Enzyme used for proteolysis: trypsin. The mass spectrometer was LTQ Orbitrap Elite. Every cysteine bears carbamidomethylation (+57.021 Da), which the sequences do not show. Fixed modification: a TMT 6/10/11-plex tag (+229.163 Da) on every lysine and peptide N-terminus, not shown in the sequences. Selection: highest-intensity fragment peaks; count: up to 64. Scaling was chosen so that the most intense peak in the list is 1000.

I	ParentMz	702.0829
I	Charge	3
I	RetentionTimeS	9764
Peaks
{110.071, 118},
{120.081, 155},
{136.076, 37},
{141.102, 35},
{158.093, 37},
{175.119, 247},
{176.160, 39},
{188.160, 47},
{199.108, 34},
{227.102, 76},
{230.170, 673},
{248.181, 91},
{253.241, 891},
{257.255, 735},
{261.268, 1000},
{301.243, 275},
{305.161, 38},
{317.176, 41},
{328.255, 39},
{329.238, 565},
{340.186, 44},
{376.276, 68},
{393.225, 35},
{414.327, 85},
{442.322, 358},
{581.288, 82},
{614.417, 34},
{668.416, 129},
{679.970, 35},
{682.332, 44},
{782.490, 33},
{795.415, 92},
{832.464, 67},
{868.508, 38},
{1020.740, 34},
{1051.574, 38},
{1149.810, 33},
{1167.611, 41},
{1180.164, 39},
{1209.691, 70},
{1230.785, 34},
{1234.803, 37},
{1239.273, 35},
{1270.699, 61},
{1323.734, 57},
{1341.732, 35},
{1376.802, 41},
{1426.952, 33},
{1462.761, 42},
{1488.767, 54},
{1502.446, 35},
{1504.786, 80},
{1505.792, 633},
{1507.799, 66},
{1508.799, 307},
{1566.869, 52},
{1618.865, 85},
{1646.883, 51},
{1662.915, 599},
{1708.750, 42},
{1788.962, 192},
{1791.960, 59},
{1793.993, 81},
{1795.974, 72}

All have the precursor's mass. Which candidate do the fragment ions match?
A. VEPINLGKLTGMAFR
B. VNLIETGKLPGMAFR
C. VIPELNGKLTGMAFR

C. b and y ions matched: 8 for A, 4 for B and 11 for C.

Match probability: 99%
Peak labels:
- Imm-F, 120.081
- y1-NH3, 158.093
- y1, 175.119
- tag ion, 230.170
- a1, 301.243
- y2-NH3, 305.161
- b1, 329.238
- internal IPE, 340.186
- y3, 393.225
- a2, 414.327
- b2, 442.322
- y5, 581.288
- b4, 668.416
- y6, 682.332
- y7, 795.415
- internal PELNGK, 868.508
- y9, 1209.691
- y10, 1323.734
- y13, 1662.915